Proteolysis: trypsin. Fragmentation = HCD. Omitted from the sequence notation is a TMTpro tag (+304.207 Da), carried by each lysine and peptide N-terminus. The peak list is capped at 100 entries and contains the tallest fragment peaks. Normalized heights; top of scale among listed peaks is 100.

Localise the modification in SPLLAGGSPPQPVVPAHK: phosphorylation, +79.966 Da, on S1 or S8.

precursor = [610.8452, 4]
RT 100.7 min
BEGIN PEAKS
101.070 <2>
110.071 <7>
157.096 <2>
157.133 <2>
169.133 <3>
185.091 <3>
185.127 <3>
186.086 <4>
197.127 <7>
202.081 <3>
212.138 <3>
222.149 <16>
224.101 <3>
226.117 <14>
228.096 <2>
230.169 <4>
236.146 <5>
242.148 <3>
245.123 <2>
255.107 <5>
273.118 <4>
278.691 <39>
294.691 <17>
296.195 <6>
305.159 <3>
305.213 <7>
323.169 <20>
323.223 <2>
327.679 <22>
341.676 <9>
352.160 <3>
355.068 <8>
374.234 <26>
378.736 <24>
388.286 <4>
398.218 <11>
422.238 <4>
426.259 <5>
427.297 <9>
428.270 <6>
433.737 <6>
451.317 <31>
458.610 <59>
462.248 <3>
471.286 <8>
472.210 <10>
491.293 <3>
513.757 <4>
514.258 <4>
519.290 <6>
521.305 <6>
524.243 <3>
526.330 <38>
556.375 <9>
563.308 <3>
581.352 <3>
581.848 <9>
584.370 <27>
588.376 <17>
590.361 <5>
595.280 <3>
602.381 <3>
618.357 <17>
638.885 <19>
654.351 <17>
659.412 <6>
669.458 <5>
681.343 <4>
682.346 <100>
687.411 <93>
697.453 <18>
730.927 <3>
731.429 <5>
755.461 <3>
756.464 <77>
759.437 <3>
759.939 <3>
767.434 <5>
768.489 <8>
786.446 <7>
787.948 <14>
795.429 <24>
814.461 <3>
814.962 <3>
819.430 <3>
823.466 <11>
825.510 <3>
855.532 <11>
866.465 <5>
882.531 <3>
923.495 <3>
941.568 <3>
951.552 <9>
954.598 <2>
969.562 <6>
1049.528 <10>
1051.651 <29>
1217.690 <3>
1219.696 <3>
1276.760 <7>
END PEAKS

The site of modification is S1; the peptide is S[Phospho]PLLAGGSPPQPVVPAHK. There is a fit between b(3)+ at 682.346, y(13)++ at 787.948 and b(4)+ at 795.429 and S1, and none between b(3)+ at 682.346, y(13)++ at 787.948 and b(4)+ at 795.429 and S8.

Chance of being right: 99%
Fragment matches: 101.07 (immonium Q) | 110.07 (immonium H) | 157.10 (int SP-CO) | 157.13 (int LA-CO) | 169.13 (int PV-CO) | 185.09 (int SP) | 185.13 (int LA) | 186.09 (int AGG) | 197.13 (int PV) | 202.08 (int GGS) | 226.12 (int PQ) | 242.15 (int LAG) | 273.12 (int AGGS) | 294.69 (y(2)++) | 296.20 (int PVV) | 305.21 (cleaved tag) | 323.17 (int PPQ) | 378.74 (y(4)++) | 422.24 (int PQPV) | 426.26 (y(9)+++) | 428.27 (y(5)++) | 451.32 (y(1)+) | 458.61 (y(10)+++) | 471.29 (b(2)-H3PO4+) | 472.21 (b(1)+) | 519.29 (int PPQPV) | 521.31 (int PQPVV) | 526.33 (y(7)++) | 581.85 (y(8)-NH3++) | 584.37 (b(3)-H3PO4+) | 588.38 (y(2)+) | 590.36 (y(8)++) | 618.36 (int PPQPVV) | 638.89 (y(9)++) | 654.35 (a(3)+) | 659.41 (y(3)+) | 682.35 (b(3)+) | 687.41 (y(10)++) | 697.45 (b(4)-H3PO4+) | 730.93 (y(11)++) | 756.46 (y(4)+) | 759.44 (y(12)++) | 759.94 (y(12)++ isotope) | 767.43 (a(4)+) | 768.49 (b(5)-H3PO4+) | 787.95 (y(13)++) | 795.43 (b(4)+) | 814.46 (y(14)-H2O++) | 814.96 (y(14)-H2O++ isotope) | 823.47 (y(14)++) | 825.51 (b(6)-H3PO4+) | 855.53 (y(5)+) | 866.47 (b(5)+) | 882.53 (b(7)-H3PO4+) | 923.50 (b(6)+) | 954.60 (y(6)+) | 969.56 (b(8)-H3PO4+) | 1049.53 (b(8)-H2O+) | 1051.65 (y(7)+) | 1276.76 (y(9)+)